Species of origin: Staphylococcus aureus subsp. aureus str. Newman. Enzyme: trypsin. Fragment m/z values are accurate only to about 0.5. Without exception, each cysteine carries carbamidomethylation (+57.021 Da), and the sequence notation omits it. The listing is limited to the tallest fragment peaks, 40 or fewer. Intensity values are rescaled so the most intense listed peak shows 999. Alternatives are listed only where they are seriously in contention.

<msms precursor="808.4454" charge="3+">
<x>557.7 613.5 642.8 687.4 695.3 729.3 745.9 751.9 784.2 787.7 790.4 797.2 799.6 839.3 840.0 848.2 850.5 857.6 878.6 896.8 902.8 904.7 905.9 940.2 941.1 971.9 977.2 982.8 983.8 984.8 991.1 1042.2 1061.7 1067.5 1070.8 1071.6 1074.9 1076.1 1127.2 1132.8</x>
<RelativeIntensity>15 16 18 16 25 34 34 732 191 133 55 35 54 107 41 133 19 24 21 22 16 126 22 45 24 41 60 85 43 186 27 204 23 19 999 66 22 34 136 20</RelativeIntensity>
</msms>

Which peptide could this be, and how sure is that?
GLIGDCIQPIIEPIK[Label:13C(6)15N(2)]YTTTFK[Label:13C(6)15N(2)] [0.99]

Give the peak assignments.
1070.8 -> y18++; 751.9 -> y19+++ or b14-H2O++; 1042.2 -> y17++; 784.2 -> y13++; 984.8 -> y16++; 1127.2 -> y19++; 848.2 -> y14++; 904.7 -> y15++ or y7; 839.3 -> y14-H2O++ or b8-H2O; 729.3 -> b7; 857.6 -> b8; 1067.5 -> b10

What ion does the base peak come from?
It is y18++ at m/z 1070.8: the last 18 residues (GDCIQPIIEPIKYTTTFK), charge 2+.